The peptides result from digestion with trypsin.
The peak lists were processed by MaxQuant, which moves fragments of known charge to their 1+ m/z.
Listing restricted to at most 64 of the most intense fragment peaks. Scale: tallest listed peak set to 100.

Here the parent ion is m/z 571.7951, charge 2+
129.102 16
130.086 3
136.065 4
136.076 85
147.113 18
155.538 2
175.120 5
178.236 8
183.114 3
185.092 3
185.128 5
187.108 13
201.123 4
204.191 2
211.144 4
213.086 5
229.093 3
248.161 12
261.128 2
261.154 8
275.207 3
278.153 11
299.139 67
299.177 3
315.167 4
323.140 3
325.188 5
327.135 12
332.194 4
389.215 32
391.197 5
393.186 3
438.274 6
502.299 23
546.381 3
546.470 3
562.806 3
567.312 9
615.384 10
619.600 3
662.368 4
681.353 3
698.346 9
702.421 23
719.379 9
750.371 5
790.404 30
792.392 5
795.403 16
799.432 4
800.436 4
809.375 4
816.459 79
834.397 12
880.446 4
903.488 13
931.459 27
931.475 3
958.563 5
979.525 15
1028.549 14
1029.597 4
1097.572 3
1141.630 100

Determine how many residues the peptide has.
11 residues long.

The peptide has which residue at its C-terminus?
Lysine (K)

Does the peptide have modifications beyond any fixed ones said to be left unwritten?
No modification to report.

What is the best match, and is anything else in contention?
YYNSLIGAGGK [secure]

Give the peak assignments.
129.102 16 y1-H2O
130.086 3 y1-NH3
136.065 4 none
136.076 85 immonium Y
147.113 18 y1
155.538 2 none
175.120 5 none
178.236 8 none
183.114 3 int SL-H2O
185.092 3 none
185.128 5 none
187.108 13 y2-NH3
201.123 4 int SL
204.191 2 none
211.144 4 none
213.086 5 none
229.093 3 none
248.161 12 none
261.128 2 none
261.154 8 y3
275.207 3 none
278.153 11 none
299.139 67 a2
299.177 3 none
315.167 4 y4-NH3
323.140 3 none
325.188 5 none
327.135 12 b2
332.194 4 y4
389.215 32 y5
391.197 5 none
393.186 3 none
438.274 6 none
502.299 23 y6
546.381 3 none
546.470 3 none
562.806 3 none
567.312 9 none
615.384 10 y7
619.600 3 none
662.368 4 none
681.353 3 none
698.346 9 none
702.421 23 y8
719.379 9 none
750.371 5 none
790.404 30 none
792.392 5 none
795.403 16 none
799.432 4 y9-NH3
800.436 4 none
809.375 4 none
816.459 79 y9
834.397 12 none
880.446 4 none
903.488 13 none
931.459 27 none
931.475 3 none
958.563 5 none
979.525 15 y10
1028.549 14 none
1029.597 4 none
1097.572 3 none
1141.630 100 none

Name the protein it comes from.
SFRICE_000483 (SFRICE_000483, A0A2H1VH60, Spodoptera frugiperda), residues 660 to 670; the same sequence is also encoded elsewhere (other genes: 3).

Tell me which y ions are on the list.
y1, y3, y4, y5, y6, y7, y8, y9 and y10.